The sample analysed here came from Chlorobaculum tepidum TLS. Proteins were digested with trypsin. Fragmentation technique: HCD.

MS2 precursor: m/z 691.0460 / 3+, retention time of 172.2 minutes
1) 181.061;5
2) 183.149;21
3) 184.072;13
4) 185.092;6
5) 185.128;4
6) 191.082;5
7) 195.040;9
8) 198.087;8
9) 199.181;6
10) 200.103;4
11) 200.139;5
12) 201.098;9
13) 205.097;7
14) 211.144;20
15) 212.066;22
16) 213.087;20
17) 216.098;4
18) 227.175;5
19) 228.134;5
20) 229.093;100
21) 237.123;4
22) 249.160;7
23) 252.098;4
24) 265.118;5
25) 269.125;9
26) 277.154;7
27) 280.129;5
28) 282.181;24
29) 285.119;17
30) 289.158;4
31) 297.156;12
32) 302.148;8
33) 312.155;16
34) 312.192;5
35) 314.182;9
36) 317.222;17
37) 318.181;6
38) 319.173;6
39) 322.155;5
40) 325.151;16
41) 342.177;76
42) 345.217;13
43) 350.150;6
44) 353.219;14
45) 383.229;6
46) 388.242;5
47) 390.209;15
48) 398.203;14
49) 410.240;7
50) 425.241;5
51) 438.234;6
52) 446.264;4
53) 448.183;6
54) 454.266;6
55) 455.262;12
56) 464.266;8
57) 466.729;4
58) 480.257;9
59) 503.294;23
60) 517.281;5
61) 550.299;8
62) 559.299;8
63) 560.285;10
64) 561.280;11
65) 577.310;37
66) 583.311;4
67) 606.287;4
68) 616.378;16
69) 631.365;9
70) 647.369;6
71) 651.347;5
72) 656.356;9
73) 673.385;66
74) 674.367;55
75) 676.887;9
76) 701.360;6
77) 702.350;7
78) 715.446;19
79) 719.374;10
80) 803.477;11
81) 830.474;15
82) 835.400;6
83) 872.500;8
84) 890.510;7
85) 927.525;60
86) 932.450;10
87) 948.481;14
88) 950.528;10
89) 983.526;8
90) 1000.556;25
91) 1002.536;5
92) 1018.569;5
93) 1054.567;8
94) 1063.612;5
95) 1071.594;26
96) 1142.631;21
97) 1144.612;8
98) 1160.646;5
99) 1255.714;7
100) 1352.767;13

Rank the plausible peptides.
YWEKLDLPVPDVILAGSR
Confidence: secure

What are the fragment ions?
y3-17 = 302.148 | y3 = 319.173 | a2 = 322.155 | b2 = 350.150 | y4 = 390.209 | y9-18(2+) = 455.262 | y9(2+) = 464.266 | y5 = 503.294 | y6 = 616.378 | y7 = 715.446 | b12-18(2+) = 719.374 | y8 = 830.474 | b6 = 835.400 | y9 = 927.525 | b7 = 948.481 | b9 = 1144.612

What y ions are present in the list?
y3, y4, y5, y6, y7, y8 and y9.